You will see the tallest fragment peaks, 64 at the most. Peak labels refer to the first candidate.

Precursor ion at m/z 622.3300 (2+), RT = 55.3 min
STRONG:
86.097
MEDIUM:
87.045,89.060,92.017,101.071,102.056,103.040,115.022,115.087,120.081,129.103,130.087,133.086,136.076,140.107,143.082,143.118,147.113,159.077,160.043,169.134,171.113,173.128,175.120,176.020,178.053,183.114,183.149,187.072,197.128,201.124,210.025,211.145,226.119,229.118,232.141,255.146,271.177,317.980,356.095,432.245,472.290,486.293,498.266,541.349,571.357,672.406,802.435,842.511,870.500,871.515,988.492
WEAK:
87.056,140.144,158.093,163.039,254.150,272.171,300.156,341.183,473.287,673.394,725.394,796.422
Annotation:
imm L/I	86.097
a2	115.087
y1-H2O	129.103
y1-NH3	130.087
b2	143.082
y1	147.113
internal AID	300.156
y4	432.245
y8	802.435
y10	988.492
Proposed peptide: AAIDAGDVVVADK, probability 90%
Modifications: none | Elemental formula: C53H90N14O20 | Calculated monoisotopic mass: 1242.6456 Da | Explained intensity: 24% | Bonds covered: 5 of 12 | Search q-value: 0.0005 | Protein match: DNA-directed RNA polymerase subunit beta (rpoB, P60281) | Organism: Mycolicibacterium smegmatis | Neutral mass: 1242.645 Da

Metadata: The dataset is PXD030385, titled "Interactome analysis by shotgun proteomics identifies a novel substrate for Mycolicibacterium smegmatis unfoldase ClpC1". The sample material stems from Mycolicibacterium smegmatis MC2 155. Sample conditions: strain: MC2155; treatment: anti-FLAG co-immunoprecipitation. For digestion, trypsin was used. Mass spectrometer: Q Exactive.